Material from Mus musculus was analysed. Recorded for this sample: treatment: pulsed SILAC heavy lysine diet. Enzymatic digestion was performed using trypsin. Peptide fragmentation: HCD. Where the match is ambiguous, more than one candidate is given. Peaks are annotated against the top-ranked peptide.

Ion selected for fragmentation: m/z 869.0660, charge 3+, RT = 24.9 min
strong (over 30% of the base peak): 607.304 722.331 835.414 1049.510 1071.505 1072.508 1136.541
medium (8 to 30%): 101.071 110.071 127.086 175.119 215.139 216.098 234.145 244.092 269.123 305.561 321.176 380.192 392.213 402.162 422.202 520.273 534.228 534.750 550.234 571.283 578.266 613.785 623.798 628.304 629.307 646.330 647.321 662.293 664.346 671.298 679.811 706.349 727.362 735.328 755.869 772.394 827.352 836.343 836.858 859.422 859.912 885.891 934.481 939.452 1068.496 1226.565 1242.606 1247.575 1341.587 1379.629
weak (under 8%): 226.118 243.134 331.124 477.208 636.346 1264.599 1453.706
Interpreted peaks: 234.145 y2 +SK, 321.176 y3 +S, 392.213 y4 +A, 520.273 y5 +Q, 607.304 y6 +S, 722.331 y7 +D, 835.414 y8 +I, 934.481 y9 +V, 1049.510 y10 +D, 1136.541 y11 +S, 1264.599 y12 +Q, 1379.629 y13 +D, 243.134 b2 +LE, 380.192 b3 +H, 939.452 b8, 1068.496 b9 +E, 534.750 b9^2, 578.266 b10^2 +S, 1226.565 b11 +A, 613.785 b11^2, 1341.587 b12 +D, 671.298 b12^2, 735.328 b13^2 +Q, 885.891 b16^2 +SDV, 1247.575 y12-17, 623.798 y12-18^2, 706.349 b6-18, 662.293 b12-18^2, 827.352 b15-18^2, 215.139 a2, 216.098 internal-SQ, 244.092 internal-DQ, 331.124 internal-DQS, 402.162 internal-SADQ, 101.071 immonium Q, 110.071 immonium H
What it could be:
1) LEHSKESQESADQSDVIDSQASSK - secure
Molecular formula: C104H169N31O47 | Calculated mass: 2604.1787 Da | Matched intensity: 56% | Backbone bonds with an ion: 17 of 23 | Organism: Mus musculus | Neutral mass: 2604.176 Da | Order not fixed by the main ion series: L1-E2, S4-Q8, S23-K24